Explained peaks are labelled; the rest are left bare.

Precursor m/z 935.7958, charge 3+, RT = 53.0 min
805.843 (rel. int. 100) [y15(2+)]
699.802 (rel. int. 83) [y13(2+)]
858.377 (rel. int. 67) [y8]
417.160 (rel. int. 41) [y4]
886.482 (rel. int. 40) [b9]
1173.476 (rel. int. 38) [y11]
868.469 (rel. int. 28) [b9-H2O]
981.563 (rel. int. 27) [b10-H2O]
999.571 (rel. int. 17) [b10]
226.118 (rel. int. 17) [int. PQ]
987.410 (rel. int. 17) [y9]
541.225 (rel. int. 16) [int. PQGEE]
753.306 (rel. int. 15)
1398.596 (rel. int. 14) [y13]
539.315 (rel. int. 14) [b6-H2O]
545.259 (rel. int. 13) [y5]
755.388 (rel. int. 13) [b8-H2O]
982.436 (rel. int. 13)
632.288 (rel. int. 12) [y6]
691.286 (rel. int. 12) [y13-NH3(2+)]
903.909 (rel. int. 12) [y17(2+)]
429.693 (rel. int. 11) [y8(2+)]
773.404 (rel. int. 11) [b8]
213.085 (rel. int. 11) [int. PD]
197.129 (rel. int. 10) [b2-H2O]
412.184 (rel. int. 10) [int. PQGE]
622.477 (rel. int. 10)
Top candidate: LTGTALDTLLPVPDPQGEEPESKPEGD
Estimated probability: 90%
Mods: none | Formula: C121H193N29O47 | Monoisotopic mass: 2804.3604 Da | Precursor error: +1.9 ppm | Share of listed intensity explained: 94% | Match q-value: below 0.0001 | Species: Amycolatopsis mediterranei | Observed mass: 2804.366 Da

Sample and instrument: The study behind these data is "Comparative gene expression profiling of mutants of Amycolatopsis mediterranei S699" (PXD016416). The sample under study is from Amycolatopsis mediterranei S699. The sample: material: cells. The protein sample was treated with trypsin for digestion. Which instrument? Q Exactive.